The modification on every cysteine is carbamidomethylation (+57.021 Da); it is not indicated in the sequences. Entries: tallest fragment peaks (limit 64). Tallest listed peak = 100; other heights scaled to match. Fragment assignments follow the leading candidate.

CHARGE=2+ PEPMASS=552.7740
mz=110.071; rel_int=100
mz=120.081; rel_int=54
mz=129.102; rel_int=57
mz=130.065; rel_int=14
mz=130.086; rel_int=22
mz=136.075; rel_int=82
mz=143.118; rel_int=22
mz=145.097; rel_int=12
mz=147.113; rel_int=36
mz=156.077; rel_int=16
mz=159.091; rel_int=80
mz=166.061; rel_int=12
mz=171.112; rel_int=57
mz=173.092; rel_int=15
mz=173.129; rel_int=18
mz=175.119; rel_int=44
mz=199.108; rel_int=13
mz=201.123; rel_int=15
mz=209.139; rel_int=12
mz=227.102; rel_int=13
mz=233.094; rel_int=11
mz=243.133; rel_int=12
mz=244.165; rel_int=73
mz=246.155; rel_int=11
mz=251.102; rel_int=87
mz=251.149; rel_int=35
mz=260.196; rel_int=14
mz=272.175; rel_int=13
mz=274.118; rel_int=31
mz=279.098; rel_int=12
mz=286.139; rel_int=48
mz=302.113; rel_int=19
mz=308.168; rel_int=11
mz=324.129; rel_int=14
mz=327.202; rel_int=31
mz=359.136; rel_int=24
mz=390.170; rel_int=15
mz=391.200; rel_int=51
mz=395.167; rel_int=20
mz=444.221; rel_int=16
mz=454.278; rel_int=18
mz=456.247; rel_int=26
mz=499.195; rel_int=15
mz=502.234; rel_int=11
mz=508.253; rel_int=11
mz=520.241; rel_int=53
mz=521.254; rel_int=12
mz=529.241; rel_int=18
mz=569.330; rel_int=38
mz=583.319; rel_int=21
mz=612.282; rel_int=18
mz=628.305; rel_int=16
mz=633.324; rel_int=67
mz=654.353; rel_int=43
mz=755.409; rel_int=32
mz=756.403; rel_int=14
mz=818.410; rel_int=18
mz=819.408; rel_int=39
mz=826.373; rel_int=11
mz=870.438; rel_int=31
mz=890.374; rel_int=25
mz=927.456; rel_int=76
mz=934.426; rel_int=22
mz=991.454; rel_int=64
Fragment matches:
y1	147.113
y2	244.165
y3	391.200
y4	520.241
y5	633.324
y6	819.408
y7	934.426
y8	991.454
b2	171.112
b3	286.139
y1-H2O	129.102
y1-NH3	130.086
y3-CH4SO	327.202
y4-CH4SO	456.247
y4-H2O	502.234
y5-CH4SO	569.330
y6-CH4SO	755.409
y7-CH4SO	870.438
y8-CH4SO	927.456
a2	143.118
int(GDW)	359.136
int(LEM[Oxidation])	390.170
imm. W	159.091
Putative peptide: IGDWLEM[Oxidation]PK
How sure: 0.98
Runners-up: none
Modified residues: oxidation on M7; Elemental formula: C50H77N11O15S; Monoisotopic mass: 1103.5321 Da; Error: +1.2 ppm; Matched intensity: 50%; Backbone bonds with an ion: 8 of 8; Measured neutral mass: 1103.533 Da

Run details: The protein sample was treated with trypsin for digestion. Which instrument and fragmentation? Q Exactive and HCD.